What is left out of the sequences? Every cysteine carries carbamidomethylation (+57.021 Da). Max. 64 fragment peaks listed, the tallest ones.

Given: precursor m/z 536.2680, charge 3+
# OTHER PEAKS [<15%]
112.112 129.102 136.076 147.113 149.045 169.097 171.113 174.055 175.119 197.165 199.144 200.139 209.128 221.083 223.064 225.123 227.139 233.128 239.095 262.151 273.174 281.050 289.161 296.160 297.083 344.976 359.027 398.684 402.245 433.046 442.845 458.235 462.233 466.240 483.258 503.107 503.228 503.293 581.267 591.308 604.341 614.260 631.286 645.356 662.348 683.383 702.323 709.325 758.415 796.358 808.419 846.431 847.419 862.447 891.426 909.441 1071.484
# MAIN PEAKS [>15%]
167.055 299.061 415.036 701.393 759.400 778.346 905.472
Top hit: NLM[Oxidation]QAGAPYEQVAAK [probable]
Formula: C69H111N19O23S | Theoretical neutral mass: 1605.7821 Da | Explained intensity: 9% | Cleavages seen: 6 of 14 | Protein match: Putative iron/lead transporter (NVIE_013460, A0A060HJ83) | Location: 447-461
Annotated peaks: y1 = 147.113, y6 = 645.356, y7 = 808.419, y8 = 905.472, b4 = 503.228, b6 = 631.286, b7 = 702.323, y1-H2O = 129.102, b6-NH3 = 614.260, a2 = 200.139, imm Y = 136.076

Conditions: The sample under study is from Nitrososphaera viennensis EN76. Experimental condition: strain: EN76; material: membrane fraction; medium: freshwater medium with ammonium chloride and pyruvate; setting: continuous bioreactor culture; extract: n-dodecyl-beta-D-maltoside solubilised membrane proteins, gel bands. The digestion used trypsin. MS/MS acquired on Q Exactive HF. The peak lists were processed by MaxQuant, which moves fragments of known charge to their 1+ m/z.